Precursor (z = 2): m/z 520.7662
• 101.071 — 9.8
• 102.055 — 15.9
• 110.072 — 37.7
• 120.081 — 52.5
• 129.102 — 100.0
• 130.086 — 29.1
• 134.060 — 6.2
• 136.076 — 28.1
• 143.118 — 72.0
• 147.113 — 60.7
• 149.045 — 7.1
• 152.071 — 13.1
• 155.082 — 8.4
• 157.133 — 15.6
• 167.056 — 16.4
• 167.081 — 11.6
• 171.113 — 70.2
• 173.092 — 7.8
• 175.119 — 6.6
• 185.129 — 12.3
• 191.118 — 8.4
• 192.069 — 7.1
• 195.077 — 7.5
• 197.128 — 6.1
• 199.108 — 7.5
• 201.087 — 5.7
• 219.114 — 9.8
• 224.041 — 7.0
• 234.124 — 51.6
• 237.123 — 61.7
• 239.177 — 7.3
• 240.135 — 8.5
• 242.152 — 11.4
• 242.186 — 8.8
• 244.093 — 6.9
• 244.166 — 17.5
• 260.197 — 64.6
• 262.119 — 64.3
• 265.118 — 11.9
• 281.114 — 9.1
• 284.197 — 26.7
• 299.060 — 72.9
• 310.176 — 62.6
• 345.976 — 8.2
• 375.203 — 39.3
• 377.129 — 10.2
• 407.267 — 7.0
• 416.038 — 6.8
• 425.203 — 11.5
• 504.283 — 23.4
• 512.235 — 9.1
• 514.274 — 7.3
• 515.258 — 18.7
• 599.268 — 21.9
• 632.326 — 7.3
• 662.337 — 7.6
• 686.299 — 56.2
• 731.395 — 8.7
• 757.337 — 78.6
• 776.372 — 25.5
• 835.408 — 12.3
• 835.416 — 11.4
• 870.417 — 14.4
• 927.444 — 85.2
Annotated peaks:
y1+ +K: 147.113
y2+ +Y: 310.176
y3+ +D: 425.203
y4+ +S: 512.235
y5+ +S: 599.268
y6+ +S: 686.299
y7+ +A: 757.337
y8+ +L: 870.417
y9+ +G: 927.444
b2+ +IG: 171.113
b3+ +L: 284.197
y1-H2O+: 129.102
y1-NH3+: 130.086
a2+: 143.118
GLA internal: 242.152
SSSD internal: 377.129
imm(Y): 136.076
Peptide call: IGLASSSDYK (99%)
Elemental formula: C45H73N11O17 | Intensity explained: 47% | Bond coverage: 9 of 9 | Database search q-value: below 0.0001 | Source protein: Putative phosphatase YhcW (yhcW, P54607) | Species: Bacillus subtilis | Residues whose order the peaks leave open: none

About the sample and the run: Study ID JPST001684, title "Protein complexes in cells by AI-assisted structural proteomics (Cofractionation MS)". Organism(s): Bacillus subtilis subsp. subtilis str. 168. Digestion enzyme: trypsin. Mass spectrometer: Q Exactive.